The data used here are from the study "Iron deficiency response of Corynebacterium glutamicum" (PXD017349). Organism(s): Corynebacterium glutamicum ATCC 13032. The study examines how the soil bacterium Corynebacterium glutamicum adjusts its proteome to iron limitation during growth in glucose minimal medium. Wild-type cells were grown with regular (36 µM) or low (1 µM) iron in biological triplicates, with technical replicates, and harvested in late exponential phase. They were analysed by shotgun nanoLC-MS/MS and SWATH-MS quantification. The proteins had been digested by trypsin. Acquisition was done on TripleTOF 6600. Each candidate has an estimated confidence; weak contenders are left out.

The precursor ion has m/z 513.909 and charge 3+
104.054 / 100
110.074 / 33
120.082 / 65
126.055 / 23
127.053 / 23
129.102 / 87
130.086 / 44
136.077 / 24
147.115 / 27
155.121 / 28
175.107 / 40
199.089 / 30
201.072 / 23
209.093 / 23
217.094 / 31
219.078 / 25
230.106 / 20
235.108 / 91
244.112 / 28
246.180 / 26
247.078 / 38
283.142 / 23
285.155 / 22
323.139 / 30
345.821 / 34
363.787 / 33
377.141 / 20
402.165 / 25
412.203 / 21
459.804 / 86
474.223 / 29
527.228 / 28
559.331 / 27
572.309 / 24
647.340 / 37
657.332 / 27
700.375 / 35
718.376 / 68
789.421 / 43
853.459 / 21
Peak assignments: [(147.115, "y1 +K"), (246.180, "y2 +V"), (647.340, "y6"), (718.376, "y7 +A"), (789.421, "y8 +A"), (247.078, "b2 +MD"), (129.102, "y1-H2O"), (130.086, "y1-NH3"), (700.375, "y7-H2O"), (219.078, "a2"), (402.165, "int(ASEN)"), (104.054, "imm M"), (120.082, "imm F")]
Peptide candidates:
- MDFNDKAASENAVK (90%)
Mods: none; Chemical formula: C64H102N18O24S; Matched intensity: 42%; Cleavages seen: 6 of 13; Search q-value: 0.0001; Observed mass: 1538.705 Da